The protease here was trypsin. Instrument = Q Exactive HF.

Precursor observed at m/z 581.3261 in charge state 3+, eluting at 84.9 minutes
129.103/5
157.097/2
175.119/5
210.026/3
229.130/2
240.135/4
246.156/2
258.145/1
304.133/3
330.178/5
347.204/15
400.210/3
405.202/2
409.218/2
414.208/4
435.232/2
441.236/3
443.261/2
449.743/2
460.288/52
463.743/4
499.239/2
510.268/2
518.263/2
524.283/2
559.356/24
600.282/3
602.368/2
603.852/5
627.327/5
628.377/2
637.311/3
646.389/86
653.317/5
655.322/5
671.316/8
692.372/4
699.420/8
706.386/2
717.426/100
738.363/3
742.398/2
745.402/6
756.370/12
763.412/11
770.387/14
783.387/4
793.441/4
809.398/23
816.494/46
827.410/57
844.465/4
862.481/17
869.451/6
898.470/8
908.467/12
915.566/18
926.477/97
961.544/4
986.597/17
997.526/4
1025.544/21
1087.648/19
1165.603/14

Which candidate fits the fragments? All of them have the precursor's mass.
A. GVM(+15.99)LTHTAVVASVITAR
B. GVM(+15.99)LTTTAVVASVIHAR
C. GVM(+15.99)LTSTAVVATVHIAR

(A)
For the b and y ions, the match counts are 22 for A, 6 for B and 7 for C.

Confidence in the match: almost certain, 99%
Peak assignments:
717.426	y7
926.477	b9
646.389	y6
827.410	b8
460.288	y4
816.494	y8
559.356	y5
809.398	b8-H2O
1025.544	b10
1087.648	y11
915.566	y9
986.597	y10
862.481	b9-CH4SO
347.204	y3
1165.603	b12-H2O
756.370	b7
908.467	b9-H2O
763.412	b8-CH4SO
699.420	y7-H2O
627.327	a6
655.322	b6
603.852	y12-H2O^2+
330.178	y3-NH3
129.103	a2
175.119	y1
692.372	b7-CH4SO
463.743	b9^2+
793.441	y15^2+
240.135	b3-CH4SO
961.544	b10-CH4SO
414.208	b8^2+
738.363	b7-H2O
304.133	b3
637.311	b6-H2O
409.218	int HTAV
443.261	y4-NH3
518.263	b5
246.156	y2
405.202	b8-H2O^2+
229.130	y2-NH3
157.097	b2
628.377	y6-H2O
258.145	int VAS